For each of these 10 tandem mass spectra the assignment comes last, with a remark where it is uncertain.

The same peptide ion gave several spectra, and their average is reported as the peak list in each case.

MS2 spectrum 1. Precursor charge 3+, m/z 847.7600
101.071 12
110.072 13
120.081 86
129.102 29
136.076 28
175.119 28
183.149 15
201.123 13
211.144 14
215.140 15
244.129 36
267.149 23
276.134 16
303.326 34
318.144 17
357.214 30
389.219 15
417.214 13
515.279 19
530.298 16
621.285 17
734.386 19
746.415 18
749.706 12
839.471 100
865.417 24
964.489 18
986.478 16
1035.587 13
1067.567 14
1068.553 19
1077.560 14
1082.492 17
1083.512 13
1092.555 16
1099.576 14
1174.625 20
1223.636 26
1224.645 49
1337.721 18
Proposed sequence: TKIDGNY[+43.0058]GIILEVNC[+57.0215]QTDFVAK
ID confidence: possible, 60%
Fragment ions:
101.071 → imm(Q)
120.081 → imm(F)
129.102 → y1-H2O
136.076 → imm(Y)
201.123 → y2-NH3
515.279 → b5
1082.492 → y9
1083.512 → y9 isotope

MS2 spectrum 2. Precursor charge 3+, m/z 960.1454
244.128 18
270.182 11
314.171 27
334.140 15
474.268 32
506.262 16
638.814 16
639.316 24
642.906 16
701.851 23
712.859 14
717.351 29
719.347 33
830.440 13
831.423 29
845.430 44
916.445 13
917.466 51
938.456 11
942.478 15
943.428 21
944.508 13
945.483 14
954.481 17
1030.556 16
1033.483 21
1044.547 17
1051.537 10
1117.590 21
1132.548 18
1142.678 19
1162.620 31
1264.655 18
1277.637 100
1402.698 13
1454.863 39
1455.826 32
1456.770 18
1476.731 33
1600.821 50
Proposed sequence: KPVYSNGQAVKDDPDFSISLGADGIER
ID confidence: probable, 90%
Mods: none
Species: Escherichia coli
Fragment ions:
244.128 → internal-KD
474.268 → y4
701.851 → b13²⁺
717.351 → y7
830.440 → y8
916.445 → b17-NH3²⁺
917.466 → y9
945.483 → b9
954.481 → p-NH3³⁺
1030.556 → y10
1044.547 → b10
1117.590 → y11
1264.655 → y12
1402.698 → b13
1476.731 → y14

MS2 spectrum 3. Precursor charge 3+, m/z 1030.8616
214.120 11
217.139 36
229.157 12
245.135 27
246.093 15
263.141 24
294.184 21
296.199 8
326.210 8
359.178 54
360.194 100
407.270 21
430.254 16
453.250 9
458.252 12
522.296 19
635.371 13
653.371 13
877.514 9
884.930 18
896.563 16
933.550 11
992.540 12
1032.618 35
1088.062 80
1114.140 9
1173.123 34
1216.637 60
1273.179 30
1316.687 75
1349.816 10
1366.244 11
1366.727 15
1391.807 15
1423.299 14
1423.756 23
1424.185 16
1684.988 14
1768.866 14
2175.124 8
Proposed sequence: IMN[+0.9840]VSLSGIPLGEWRDLTDDELIDLFK
ID confidence: confident, 99%
Mods: deamidation on N3
Species: Escherichia coli
Fragment ions:
217.139 → a2
245.135 → b2
294.184 → y2
407.270 → y3
430.254 → y7-H2O²⁺
522.296 → y4
877.514 → y7
992.540 → y8
1088.062 → y18²⁺
1173.123 → y20²⁺
1216.637 → y21²⁺
1273.179 → y22²⁺
1316.687 → y23²⁺
1366.244 → y24²⁺
1366.727 → y24²⁺ isotope
1423.756 → y25²⁺
2175.124 → y18

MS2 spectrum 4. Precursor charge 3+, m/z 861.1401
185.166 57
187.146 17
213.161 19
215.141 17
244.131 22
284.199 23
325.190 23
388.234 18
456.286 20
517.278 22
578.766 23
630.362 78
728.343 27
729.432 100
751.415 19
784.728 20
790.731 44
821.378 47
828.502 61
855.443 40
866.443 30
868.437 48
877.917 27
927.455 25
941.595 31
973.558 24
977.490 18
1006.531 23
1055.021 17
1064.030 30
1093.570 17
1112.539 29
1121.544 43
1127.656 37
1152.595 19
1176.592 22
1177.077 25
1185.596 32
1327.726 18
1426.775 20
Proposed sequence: VDEPLNVEGKAPFVILMVGVNGVGK
ID confidence: possible, 60%
Fragment ions:
325.190 → internal-PLN
630.362 → y7
729.432 → y8
855.443 → p-NH3³⁺
973.558 → y10
1152.595 → b11

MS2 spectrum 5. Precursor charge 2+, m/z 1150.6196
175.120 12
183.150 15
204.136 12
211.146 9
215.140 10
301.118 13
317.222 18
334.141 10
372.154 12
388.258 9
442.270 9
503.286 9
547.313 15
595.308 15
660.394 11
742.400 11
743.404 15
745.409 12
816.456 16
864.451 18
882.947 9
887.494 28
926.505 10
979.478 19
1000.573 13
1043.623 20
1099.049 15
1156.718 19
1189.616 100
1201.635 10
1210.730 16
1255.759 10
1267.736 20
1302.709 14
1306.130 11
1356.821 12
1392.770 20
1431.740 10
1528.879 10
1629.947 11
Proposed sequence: GIGKFADVACAGPLLAAELDALGK
ID confidence: probable, 90%
Mods: none
Species: Escherichia coli
Fragment ions:
204.136 → y2
317.222 → y3
334.141 → internal-FAD
388.258 → y4
745.409 → y7
816.456 → y8
887.494 → y9
1000.573 → y10
1210.730 → y12
1267.736 → y13

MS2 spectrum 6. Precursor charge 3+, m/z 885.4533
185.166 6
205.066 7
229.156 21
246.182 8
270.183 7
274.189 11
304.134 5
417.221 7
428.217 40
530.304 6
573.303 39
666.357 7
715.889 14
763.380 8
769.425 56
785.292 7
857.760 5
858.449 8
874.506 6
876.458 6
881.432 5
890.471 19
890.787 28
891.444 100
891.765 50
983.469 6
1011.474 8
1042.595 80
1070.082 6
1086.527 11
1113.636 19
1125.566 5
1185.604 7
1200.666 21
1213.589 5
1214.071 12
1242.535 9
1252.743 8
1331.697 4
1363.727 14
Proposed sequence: TNGTSTANKIVGM[+15.9949]YSAPAGSTILIDR
ID confidence: possible, 60%
Fragment ions:
270.183 → internal-IVG
304.134 → internal-VGM[+15.9949]
417.221 → internal-IVGM[+15.9949]
874.506 → y8
890.471 → y17²⁺
1042.595 → y10
1113.636 → y11
1200.666 → y12
1363.727 → y13

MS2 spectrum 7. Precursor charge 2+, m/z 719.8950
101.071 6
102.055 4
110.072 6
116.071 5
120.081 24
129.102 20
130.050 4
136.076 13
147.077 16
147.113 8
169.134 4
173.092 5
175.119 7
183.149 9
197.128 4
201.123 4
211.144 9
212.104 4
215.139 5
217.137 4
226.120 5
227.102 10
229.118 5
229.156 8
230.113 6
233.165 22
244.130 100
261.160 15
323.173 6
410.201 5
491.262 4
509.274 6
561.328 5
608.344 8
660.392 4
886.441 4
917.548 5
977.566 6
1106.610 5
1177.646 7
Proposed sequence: LFAEGF[+0.9840]LVTEIAK
ID confidence: probable, 90%
Mods: deamidation on F6
Species: Escherichia coli
Fragment ions:
102.055 → imm(E)
120.081 → imm(F)
129.102 → y1-H2O
147.113 → y1
201.123 → y2-NH3
233.165 → a2
261.160 → b2
561.328 → y5
660.392 → y6

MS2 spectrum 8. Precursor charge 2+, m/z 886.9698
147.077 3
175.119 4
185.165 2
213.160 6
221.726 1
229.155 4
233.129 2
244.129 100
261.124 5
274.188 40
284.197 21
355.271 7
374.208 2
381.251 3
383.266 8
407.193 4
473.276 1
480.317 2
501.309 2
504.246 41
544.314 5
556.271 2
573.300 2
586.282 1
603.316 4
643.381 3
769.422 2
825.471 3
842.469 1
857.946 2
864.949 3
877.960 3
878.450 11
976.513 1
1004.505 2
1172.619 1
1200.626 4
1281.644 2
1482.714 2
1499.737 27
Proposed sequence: RLLTTC[+57.0215]NI[+31.9898]PVPSDVR
ID confidence: probable, 90%
Mods: carbamidomethylation on C6 and dioxidation on I8
Species: Escherichia coli
Fragment ions:
175.119 → y1
274.188 → y2
355.271 → a3
383.266 → b3
556.271 → y5-NH3
573.300 → y5
586.282 → y10-NH3²⁺
769.422 → y7
877.960 → p-H2O²⁺
878.450 → p-NH3²⁺
976.513 → a8
1004.505 → b8
1200.626 → b10
1482.714 → b13-NH3
1499.737 → b13

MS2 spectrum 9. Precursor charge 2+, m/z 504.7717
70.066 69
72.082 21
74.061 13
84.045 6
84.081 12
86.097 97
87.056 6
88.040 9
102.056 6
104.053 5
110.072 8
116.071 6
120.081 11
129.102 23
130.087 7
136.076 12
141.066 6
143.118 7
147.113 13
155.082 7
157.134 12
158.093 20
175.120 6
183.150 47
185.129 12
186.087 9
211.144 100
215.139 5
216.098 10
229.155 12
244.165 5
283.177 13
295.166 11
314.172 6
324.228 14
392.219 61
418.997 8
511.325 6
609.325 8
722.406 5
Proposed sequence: NATLYDALK
ID confidence: confident, 99%
Mods: none
Fragment ions:
74.061 → imm(T)
84.081 → imm(K-NH3)
86.097 → imm(L/I)
87.056 → a1
88.040 → imm(D)
129.102 → y1-H2O
130.087 → y1-NH3
136.076 → imm(Y)
147.113 → y1
158.093 → a2
186.087 → b2
609.325 → y5
722.406 → y6

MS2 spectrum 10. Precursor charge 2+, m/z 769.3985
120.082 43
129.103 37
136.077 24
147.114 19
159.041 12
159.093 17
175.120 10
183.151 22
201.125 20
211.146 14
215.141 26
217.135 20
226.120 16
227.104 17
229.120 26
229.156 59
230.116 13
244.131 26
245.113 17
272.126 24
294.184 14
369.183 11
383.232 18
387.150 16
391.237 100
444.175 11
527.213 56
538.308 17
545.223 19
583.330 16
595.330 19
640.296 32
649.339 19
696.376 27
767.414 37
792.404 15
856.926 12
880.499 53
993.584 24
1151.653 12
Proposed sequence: [+43.0058]-DLDGTILATGFPFK
ID confidence: confident, 99%
Mods: carbamylation on the N-terminus
Species: Escherichia coli
Fragment ions:
120.082 → imm(F)
129.103 → y1-H2O
147.114 → y1
159.041 → b1
201.125 → internal-LD-CO
215.141 → internal-TI
229.120 → internal-LD
230.116 → internal-ATG
244.131 → a2
272.126 → b2
294.184 → y2
387.150 → b3
391.237 → y3
444.175 → b4
527.213 → b5-H2O
538.308 → y4
545.223 → b5
595.330 → y5
640.296 → b6-H2O
696.376 → y6
767.414 → y7
880.499 → y8
993.584 → y9
1151.653 → y11

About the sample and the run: Material from Escherichia coli was analysed. Precursor fragmentation: HCD.